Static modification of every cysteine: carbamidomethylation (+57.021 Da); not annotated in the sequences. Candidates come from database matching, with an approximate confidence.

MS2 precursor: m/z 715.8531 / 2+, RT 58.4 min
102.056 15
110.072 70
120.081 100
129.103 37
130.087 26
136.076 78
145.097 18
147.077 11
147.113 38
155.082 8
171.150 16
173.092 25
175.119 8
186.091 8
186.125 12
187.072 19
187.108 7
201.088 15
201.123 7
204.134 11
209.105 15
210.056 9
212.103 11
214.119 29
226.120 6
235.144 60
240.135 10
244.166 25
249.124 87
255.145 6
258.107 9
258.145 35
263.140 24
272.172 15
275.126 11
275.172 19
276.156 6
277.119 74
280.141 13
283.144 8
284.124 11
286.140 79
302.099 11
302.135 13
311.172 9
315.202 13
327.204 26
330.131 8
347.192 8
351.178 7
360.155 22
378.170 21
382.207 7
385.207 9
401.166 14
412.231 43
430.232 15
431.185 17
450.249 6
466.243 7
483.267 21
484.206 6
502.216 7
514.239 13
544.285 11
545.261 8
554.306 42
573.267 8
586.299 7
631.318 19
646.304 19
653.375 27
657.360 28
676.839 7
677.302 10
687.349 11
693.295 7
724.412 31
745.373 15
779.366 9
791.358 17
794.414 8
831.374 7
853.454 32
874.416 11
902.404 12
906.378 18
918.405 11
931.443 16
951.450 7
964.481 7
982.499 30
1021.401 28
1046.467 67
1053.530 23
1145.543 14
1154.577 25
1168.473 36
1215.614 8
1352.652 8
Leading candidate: FETAEEAVAAHAGK
Estimated probability: 99%
Also possible: -
Modifications: none
Formula: C62H95N17O22
Source protein: RRM domain-containing protein (hrpu-2, G4SPY0)
Neutral mass: 1429.692 Da
Peak assignments:
m/z 102.056: imm(E)
m/z 110.072: imm(H)
m/z 120.081: imm(F)
m/z 129.103: y1-H2O
m/z 130.087: y1-NH3
m/z 145.097: int TA-CO
m/z 147.113: y1
m/z 155.082: int TA-H2O
m/z 173.092: int TA
m/z 186.125: y2-H2O
m/z 187.108: y2-NH3
m/z 201.088: int AE
m/z 204.134: y2
m/z 209.105: int AH
m/z 249.124: a2
m/z 258.145: y3-NH3
m/z 275.172: y3
m/z 277.119: b2
m/z 280.141: int AAH
m/z 284.124: int ETA-H2O
m/z 302.135: int ETA
m/z 330.131: int AEE
m/z 351.178: int AAHA
m/z 360.155: b3-H2O
m/z 378.170: b3
m/z 401.166: int AEEA
m/z 412.231: y4
m/z 466.243: y5-NH3
m/z 483.267: y5
m/z 554.306: y6
m/z 653.375: y7
m/z 724.412: y8
m/z 853.454: y9
m/z 964.481: y10-H2O
m/z 982.499: y10
m/z 1053.530: y11
m/z 1154.577: y12

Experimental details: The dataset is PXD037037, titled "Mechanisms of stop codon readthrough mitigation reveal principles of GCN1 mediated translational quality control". Organisms in this study: Caenorhabditis elegans and Homo sapiens. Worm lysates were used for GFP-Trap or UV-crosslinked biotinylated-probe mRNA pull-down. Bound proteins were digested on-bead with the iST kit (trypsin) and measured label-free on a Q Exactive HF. The protein sample was treated with trypsin for digestion. Spectra were recorded on Q Exactive HF using HCD fragmentation.